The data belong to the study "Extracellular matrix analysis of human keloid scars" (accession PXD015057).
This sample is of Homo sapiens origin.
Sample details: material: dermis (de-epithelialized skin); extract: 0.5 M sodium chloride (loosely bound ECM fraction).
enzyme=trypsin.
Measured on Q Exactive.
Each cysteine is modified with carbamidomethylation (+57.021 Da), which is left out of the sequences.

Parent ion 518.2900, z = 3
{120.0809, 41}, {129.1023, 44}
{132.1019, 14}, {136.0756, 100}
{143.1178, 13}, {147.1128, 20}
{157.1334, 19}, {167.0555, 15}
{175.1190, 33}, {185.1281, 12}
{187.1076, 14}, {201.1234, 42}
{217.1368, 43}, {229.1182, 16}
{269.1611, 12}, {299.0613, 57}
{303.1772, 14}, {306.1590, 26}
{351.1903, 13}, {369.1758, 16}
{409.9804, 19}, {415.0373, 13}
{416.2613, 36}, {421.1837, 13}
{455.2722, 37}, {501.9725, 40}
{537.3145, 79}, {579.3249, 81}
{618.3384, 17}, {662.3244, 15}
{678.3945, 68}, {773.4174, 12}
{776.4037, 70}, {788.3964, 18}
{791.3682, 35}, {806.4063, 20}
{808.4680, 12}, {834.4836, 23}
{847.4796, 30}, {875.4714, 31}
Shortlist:
1. RLNAYTGVVYLQR [99%]
Modifications: none; Chemical formula: C70H113N21O19; Error: -2.6 ppm; Backbone bonds with an ion: 9 of 12; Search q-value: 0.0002; Protein match: Fibulin-2 (FBLN2, P98095); Order taken from the database: R1-A4
Peak assignments:
m/z 175.12: y1
m/z 303.18: y2
m/z 416.26: y3
m/z 579.32: y4
m/z 678.39: y5
m/z 834.48: y7
m/z 455.27: b4
m/z 618.34: b5
m/z 776.40: b7
m/z 875.47: b8
m/z 351.19: b6-H2O^2+
m/z 847.48: a8
m/z 136.08: Y immonium